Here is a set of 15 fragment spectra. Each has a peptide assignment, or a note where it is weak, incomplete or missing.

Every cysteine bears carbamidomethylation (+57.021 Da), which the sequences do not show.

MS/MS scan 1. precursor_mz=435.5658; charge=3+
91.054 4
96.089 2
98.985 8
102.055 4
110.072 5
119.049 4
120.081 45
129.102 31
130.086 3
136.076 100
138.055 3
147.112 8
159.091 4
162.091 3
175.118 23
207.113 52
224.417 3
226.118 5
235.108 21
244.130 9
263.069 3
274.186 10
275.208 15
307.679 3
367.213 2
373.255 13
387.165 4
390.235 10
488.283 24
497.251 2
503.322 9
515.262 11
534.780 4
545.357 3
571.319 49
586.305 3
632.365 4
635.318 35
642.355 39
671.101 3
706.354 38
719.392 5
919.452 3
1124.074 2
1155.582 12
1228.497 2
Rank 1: KAWEASEIDKK
Chance of being right: 90%
Not ruled out: none found
Chemical formula: C58H93N15O19 | Bonds covered: 7 of 10 | Protein's organism: Verticillium dahliae
Fragment ions:
102.055 imm. E
129.102 y1-H2O
130.086 y1-NH3
147.112 y1
159.091 imm. W
275.208 y2
307.679 y5-H2O^2+
390.235 y3
497.251 b4-H2O
503.322 y4
515.262 b4
586.305 b5
632.365 y5
719.392 y6

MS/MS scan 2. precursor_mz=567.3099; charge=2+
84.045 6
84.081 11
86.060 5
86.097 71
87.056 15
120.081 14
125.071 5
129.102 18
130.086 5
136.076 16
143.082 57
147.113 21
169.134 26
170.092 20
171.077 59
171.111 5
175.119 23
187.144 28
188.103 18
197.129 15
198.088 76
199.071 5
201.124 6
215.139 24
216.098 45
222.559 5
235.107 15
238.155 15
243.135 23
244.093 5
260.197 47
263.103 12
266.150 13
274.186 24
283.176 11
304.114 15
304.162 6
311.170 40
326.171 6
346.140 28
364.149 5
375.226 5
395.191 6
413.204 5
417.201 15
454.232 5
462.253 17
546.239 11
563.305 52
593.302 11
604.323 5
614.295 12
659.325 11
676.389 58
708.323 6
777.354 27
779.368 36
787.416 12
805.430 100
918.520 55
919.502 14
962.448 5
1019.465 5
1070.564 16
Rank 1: AGSLERVVM(ox)R
Chance of being right: 80%
Not ruled out: none found
Fragment ions:
84.045 imm. E-H2O
86.097 imm. L/I
175.119 y1
188.103 a3
198.088 b3-H2O
216.098 b3
311.170 b4-H2O
676.389 y5
787.416 y6-H2O
805.430 y6
918.520 y7

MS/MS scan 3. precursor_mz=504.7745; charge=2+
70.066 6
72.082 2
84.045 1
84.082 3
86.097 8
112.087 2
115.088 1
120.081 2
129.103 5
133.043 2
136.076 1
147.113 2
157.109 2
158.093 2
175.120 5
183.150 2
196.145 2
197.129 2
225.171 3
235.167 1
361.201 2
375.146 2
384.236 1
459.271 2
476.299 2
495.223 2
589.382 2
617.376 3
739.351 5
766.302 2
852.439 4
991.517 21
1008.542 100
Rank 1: RISFICGR
Chance of being right: 90%
Not ruled out: none found
Chemical formula: C43H73N15O11S | Bonds covered: 4 of 7
Fragment ions:
86.097 imm. L/I
112.087 imm. R-NH3
120.081 imm. F
133.043 imm. C(cam)
157.109 y1-H2O
158.093 y1-NH3
175.120 y1
375.146 y3-NH3
589.382 a5
617.376 b5
739.351 y6
852.439 y7
1008.542 precursor

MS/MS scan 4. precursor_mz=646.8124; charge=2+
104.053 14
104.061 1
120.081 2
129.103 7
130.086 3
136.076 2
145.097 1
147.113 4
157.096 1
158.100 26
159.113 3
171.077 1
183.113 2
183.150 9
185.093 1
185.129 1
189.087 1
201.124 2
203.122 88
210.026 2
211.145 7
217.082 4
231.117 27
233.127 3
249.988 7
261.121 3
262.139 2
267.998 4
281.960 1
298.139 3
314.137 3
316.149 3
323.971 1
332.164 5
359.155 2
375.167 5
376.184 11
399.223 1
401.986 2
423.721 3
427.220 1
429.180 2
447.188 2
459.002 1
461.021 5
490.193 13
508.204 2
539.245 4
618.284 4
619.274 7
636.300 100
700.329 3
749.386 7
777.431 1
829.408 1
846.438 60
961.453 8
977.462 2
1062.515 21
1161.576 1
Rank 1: MVTDPLPYNDK
Chance of being right: 99%
Not ruled out: none found
Chemical formula: C57H89N13O19S | Bonds covered: 10 of 10
Fragment ions:
104.053 imm. M
129.103 y1-H2O
130.086 y1-NH3
136.076 imm. Y
147.113 y1
183.113 int. VT-H2O
183.150 int. PL-CO
189.087 int. TD-CO
201.124 int. VT
203.122 a2
211.145 int. PL
217.082 int. TD
231.117 b2
233.127 int. PY-CO
261.121 int. PY
262.139 y2
298.139 int. VTD-H2O
314.137 int. TDP
316.149 int. VTD
332.164 b3
359.155 y3-NH3
375.167 int. PYN
376.184 y3
423.721 y7^2+
427.220 int. TDPL
429.180 b4-H2O
447.188 b4
490.193 int. PYND
539.245 y4
618.284 y5-H2O
619.274 y5-NH3
636.300 y5
700.329 int. PLPYND
749.386 y6
829.408 y7-NH3
846.438 y7
961.453 y8
1062.515 y9
1161.576 y10

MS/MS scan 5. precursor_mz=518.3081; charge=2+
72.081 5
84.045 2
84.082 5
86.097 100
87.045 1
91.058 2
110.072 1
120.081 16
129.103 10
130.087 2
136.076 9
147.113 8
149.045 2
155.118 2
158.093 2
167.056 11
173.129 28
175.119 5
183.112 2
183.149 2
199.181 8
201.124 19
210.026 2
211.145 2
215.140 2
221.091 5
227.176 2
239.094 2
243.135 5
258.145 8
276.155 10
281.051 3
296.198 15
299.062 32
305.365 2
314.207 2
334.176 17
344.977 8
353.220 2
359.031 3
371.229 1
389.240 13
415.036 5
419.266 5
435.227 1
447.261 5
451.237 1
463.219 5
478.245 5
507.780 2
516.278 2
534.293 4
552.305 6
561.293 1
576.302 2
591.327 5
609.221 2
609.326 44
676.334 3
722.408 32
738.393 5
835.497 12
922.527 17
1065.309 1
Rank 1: LSLIGYLEK
Chance of being right: 99%
Not ruled out: none found
Chemical formula: C49H82N10O14 | Bonds covered: 8 of 8 | Protein's organism: Verticillium dahliae
Fragment ions:
84.045 imm. E-H2O
84.082 imm. K-NH3
86.097 imm. L/I
129.103 y1-H2O
130.087 y1-NH3
136.076 imm. Y
147.113 y1
173.129 a2
183.112 b2-H2O
199.181 int. LI-CO
201.124 b2
215.140 int. LE-CO
221.091 int. GY
227.176 int. LI
243.135 int. LE
258.145 y2-H2O
276.155 y2
296.198 b3-H2O
314.207 b3
334.176 int. IGY
371.229 y3-H2O
389.240 y3
447.261 int. LIGY
463.219 int. GYLE
534.293 y4-H2O
552.305 y4
609.326 y5
722.408 y6
835.497 y7
922.527 y8

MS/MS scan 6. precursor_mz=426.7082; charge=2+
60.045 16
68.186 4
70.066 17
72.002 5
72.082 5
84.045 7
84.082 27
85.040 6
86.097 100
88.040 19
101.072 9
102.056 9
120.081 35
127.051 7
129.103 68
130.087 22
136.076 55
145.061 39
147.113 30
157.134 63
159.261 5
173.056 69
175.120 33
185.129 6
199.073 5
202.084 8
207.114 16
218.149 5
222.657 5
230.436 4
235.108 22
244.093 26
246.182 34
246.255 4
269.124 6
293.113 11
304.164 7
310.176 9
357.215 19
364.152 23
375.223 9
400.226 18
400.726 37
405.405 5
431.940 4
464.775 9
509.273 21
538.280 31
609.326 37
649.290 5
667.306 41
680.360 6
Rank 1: DGAAYEVK
Chance of being right: 99%
Not ruled out: none found
Chemical formula: C37H57N9O14 | Bonds covered: 6 of 7
Fragment ions:
72.082 imm. V
84.045 imm. E-H2O
84.082 imm. K-NH3
88.040 a1
102.056 imm. E
129.103 y1-H2O
130.087 y1-NH3
136.076 imm. Y
145.061 a2
147.113 y1
173.056 b2
244.093 b3
246.182 y2
357.215 y3-H2O
364.152 int. AYE
375.223 y3
538.280 y4
609.326 y5
680.360 y6

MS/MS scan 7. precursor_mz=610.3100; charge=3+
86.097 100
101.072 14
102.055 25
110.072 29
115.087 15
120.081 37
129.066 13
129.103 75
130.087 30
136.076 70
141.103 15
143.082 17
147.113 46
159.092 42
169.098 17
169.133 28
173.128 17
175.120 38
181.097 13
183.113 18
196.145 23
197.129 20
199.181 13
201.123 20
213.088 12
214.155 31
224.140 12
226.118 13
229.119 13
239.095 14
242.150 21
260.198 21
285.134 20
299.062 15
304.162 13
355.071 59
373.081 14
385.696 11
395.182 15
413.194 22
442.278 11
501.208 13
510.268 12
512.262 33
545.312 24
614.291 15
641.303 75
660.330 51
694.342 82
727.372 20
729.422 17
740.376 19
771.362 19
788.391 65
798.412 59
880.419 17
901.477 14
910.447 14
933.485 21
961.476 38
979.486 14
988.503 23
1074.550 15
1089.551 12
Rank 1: HFQVEVTSLQDQIER
Chance of being right: 99%
Not ruled out: none found
Chemical formula: C79H125N23O27 | Bonds covered: 12 of 14
Fragment ions:
86.097 imm. L/I
101.072 imm. Q
102.055 imm. E
110.072 imm. H
120.081 imm. F
175.120 y1
285.134 b2
304.162 y2
385.696 y6-H2O^2+
395.182 b3-H2O
413.194 b3
512.262 b4
545.312 y4
641.303 b5
660.330 y5
740.376 b6
771.362 y6-NH3
788.391 y6
901.477 y7
910.447 b8-H2O
988.503 y8
1089.551 y9

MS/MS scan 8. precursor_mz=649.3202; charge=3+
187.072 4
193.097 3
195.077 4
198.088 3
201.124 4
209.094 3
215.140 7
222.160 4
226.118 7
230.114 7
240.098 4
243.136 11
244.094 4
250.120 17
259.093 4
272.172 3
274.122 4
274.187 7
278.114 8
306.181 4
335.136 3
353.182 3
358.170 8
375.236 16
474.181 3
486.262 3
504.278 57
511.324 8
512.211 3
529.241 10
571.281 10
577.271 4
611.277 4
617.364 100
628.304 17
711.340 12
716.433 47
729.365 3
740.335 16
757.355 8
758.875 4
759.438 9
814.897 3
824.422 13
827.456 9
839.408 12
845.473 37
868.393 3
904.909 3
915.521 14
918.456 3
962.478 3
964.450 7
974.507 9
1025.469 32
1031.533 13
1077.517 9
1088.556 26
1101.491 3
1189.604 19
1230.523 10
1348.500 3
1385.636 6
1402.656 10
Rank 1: NKDGNVETGGEEVLETVR
Chance of being right: 99%
Not ruled out: none found
Chemical formula: C79H132N24O33 | Bonds covered: 13 of 17
Fragment ions:
187.072 int. GE
201.124 int. TV
226.118 b2-NH3
244.094 int. GGE
259.093 int. EE
274.187 y2
358.170 b3
375.236 y3
486.262 y4-H2O
504.278 y4
512.211 b5-NH3
529.241 b5
611.277 b6-NH3
617.364 y5
628.304 b6
716.433 y6
757.355 b7
827.456 y7-H2O
845.473 y7
974.507 y8
1031.533 y9
1088.556 y10
1101.491 b11
1189.604 y11
1230.523 b12

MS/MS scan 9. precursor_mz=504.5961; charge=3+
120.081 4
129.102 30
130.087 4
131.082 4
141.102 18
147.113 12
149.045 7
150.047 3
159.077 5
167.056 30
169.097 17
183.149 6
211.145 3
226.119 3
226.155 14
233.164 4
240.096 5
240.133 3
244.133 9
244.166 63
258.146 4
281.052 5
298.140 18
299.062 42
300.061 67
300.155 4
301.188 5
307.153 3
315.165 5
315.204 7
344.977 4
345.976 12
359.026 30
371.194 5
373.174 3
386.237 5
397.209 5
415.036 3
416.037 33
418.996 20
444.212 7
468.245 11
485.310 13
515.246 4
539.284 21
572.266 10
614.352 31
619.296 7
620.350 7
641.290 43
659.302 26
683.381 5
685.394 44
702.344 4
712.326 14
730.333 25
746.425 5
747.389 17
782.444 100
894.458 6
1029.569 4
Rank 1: KDEAAGSAPAEVAAPK
Chance of being right: 99%
Not ruled out: none found
Chemical formula: C64H106N18O24 | Bonds covered: 14 of 15 | Protein's organism: Verticillium dahliae
Fragment ions:
129.102 y1-H2O
130.087 y1-NH3
131.082 int. SA-CO
141.102 int. AP-CO
147.113 y1
159.077 int. SA
169.097 int. AP
226.119 b2-H2O
226.155 y2-H2O
240.133 int. APA
244.133 b2
244.166 y2
298.140 int. PAE
300.155 int. AEV
315.204 y3
371.194 int. AEVA
373.174 b3
386.237 y4
397.209 int. PAEV
444.212 b4
468.245 int. PAEVA
485.310 y5
515.246 b5
539.284 int. PAEVAA
572.266 b6
614.352 y6
641.290 b7-H2O
659.302 b7
685.394 y7
702.344 a8
712.326 b8-H2O
730.333 b8
782.444 y8

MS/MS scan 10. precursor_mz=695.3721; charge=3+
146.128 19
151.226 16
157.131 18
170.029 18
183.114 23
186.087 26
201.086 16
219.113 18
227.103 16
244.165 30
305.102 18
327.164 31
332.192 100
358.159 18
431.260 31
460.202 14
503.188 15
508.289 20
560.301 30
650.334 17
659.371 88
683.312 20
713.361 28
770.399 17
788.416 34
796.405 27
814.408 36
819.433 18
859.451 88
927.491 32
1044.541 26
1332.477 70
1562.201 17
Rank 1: TPQTSWLLLNAAEVEVGQK
Chance of being right: 99%
Not ruled out: none found
Chemical formula: C93H150N24O30 | Bonds covered: 9 of 18 | Protein's organism: Verticillium dahliae
Fragment ions:
186.087 int. NA
201.086 int. AE
327.164 b3
332.192 y3
358.159 int. EVE
431.260 y4
560.301 y5
659.371 y6
683.312 b6-H2O
713.361 int. PQTSWL
770.399 y7-H2O
788.416 y7
814.408 b7
859.451 y8
927.491 b8

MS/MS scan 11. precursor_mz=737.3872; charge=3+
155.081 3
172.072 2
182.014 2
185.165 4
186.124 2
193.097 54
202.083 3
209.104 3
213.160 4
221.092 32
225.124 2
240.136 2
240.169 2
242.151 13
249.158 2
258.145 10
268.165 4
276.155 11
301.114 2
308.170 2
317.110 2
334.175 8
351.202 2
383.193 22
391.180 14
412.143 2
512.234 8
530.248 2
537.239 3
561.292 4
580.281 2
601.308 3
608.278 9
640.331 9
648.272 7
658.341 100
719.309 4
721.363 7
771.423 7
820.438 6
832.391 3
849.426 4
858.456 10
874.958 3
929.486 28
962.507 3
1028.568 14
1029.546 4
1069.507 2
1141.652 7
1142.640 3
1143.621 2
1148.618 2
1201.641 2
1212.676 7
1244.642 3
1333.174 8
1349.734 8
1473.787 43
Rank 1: GYLQGNEVHALVASLPGIDEK
Chance of being right: 99%
Not ruled out: none found
Chemical formula: C98H156N26O32 | Bonds covered: 14 of 20
Fragment ions:
155.081 int. PG
172.072 int. GN
185.165 int. LV-CO
193.097 a2
209.104 int. HA
213.160 int. LV
221.092 b2
242.151 int. LQ
258.145 y2-H2O
268.165 int. LPG
276.155 y2
301.114 int. GNE
308.170 int. VHA
334.175 b3
383.193 int. PGID
391.180 y3
512.234 int. PGIDE
561.292 y5
640.331 y6-H2O
658.341 y6
771.423 y7
858.456 y8
874.958 y17^2+
929.486 y9
1028.568 y10
1069.507 b10
1141.652 y11
1212.676 y12
1349.734 y13

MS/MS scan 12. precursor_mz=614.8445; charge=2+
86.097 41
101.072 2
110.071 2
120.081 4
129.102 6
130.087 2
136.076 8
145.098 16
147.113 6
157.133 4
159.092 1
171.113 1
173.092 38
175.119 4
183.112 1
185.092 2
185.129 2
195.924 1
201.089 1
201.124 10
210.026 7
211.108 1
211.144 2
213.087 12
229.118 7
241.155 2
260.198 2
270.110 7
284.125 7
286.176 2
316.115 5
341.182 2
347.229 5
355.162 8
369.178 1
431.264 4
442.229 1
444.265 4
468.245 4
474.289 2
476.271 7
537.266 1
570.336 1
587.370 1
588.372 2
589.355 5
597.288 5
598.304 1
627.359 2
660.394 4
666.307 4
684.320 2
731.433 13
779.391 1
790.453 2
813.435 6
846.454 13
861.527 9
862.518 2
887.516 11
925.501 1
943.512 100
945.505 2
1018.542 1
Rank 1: TAIPDAAIESIK
Chance of being right: 99%
Not ruled out: none found
Chemical formula: C54H93N13O19 | Bonds covered: 10 of 11
Fragment ions:
86.097 imm. L/I
129.102 y1-H2O
130.087 y1-NH3
145.098 a2
147.113 y1
157.133 int. AI-CO
173.092 b2
183.112 int. SI-H2O
185.092 int. PD-CO
185.129 int. AI
201.124 int. SI
211.144 int. IP
213.087 int. PD
260.198 y2
284.125 int. PDA
286.176 b3
347.229 y3
355.162 int. PDAA
468.245 int. PDAAI
476.271 y4
589.355 y5
597.288 int. PDAAIE
660.394 y6
731.433 y7
846.454 y8
925.501 y9-H2O
943.512 y9

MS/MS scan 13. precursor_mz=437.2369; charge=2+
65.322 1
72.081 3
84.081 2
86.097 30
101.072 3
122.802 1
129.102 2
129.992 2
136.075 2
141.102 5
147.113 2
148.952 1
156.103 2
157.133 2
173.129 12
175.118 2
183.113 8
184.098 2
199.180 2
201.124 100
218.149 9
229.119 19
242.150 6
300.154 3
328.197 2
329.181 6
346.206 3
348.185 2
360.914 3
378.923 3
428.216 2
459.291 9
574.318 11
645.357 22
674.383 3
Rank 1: DLADLQAK
Chance of being right: 99%
Not ruled out: none found
Chemical formula: C37H64N10O14 | Bonds covered: 6 of 7
Fragment ions:
84.081 imm. K-NH3
86.097 imm. L/I
101.072 imm. Q
129.102 y1-H2O
147.113 y1
201.124 a2
218.149 y2
229.119 b2
242.150 int. LQ
300.154 b3
328.197 y3-H2O
329.181 y3-NH3
346.206 y3
428.216 int. ADLQ
459.291 y4
574.318 y5
645.357 y6

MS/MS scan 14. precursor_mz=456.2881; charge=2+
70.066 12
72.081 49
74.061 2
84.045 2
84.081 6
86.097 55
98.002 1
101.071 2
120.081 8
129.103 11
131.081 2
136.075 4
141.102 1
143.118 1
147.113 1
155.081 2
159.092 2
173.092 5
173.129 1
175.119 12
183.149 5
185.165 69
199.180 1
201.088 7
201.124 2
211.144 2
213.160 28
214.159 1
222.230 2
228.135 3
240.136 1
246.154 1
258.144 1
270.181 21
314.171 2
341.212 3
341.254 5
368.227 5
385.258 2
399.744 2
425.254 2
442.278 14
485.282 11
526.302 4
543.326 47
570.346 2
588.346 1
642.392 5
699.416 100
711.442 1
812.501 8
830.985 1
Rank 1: VLGVTGPIR
Chance of being right: 99%
Not ruled out: none found
Chemical formula: C41H74N12O11 | Bonds covered: 7 of 8
Fragment ions:
70.066 imm. P
72.081 imm. V
74.061 imm. T
86.097 imm. L/I
155.081 int. GP
173.129 int. VT-CO
175.119 y1
183.149 int. PI-CO
185.165 a2
201.124 int. VT
211.144 int. PI
213.160 b2
240.136 int. GVT-H2O
258.144 int. GVT
270.181 b3
368.227 y3-NH3
385.258 y3
425.254 y4-NH3
442.278 y4
526.302 y5-NH3
543.326 y5
642.392 y6
699.416 y7
812.501 y8

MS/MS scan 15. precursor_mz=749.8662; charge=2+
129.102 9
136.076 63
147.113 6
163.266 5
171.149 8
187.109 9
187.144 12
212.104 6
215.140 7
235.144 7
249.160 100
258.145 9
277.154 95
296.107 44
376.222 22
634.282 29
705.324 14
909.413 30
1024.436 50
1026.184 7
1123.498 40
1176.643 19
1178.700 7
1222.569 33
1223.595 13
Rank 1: IYVVDGFAGWDEK
Chance of being right: 99%
Not ruled out: none found
Chemical formula: C71H99N15O21 | Bonds covered: 7 of 12
Fragment ions:
129.102 y1-H2O
136.076 imm. Y
147.113 y1
249.160 a2
258.145 y2-H2O
277.154 b2
376.222 b3
634.282 y5
705.324 y6
909.413 y8
1024.436 y9
1123.498 y10
1222.569 y11

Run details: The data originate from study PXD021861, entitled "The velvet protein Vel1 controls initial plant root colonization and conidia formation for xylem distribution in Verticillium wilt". Source organism: Verticillium dahliae JR2. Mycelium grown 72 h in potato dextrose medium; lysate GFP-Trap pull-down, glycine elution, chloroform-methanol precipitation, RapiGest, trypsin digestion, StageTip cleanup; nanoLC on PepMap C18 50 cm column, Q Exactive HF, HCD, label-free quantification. The protein sample was treated with trypsin for digestion. Instrument used: Q Exactive HF. Fragment peaks have been charge-reduced to 1+ wherever their charge could be determined.